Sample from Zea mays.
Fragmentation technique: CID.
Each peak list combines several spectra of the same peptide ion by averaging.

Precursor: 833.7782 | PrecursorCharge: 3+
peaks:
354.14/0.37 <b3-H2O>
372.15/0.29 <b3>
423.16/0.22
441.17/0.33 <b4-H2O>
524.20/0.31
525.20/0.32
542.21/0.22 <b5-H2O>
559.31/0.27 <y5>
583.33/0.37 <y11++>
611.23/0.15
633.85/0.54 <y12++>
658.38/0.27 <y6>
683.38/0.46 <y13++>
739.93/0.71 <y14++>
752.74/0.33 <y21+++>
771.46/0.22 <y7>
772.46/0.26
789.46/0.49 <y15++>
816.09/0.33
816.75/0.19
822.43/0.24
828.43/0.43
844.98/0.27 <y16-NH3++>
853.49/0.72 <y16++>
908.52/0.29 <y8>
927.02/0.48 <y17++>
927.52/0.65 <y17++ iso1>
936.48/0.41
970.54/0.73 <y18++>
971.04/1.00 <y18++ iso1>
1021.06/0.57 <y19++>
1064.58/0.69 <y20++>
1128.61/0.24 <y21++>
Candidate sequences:
- ENQSTSFQVLVTGSLHLVGDVLR (prob. 99%)
Modifications: none | Matched intensity: 79% | Residues whose order the peaks leave open: E1-N2, G13-L15, G19-R23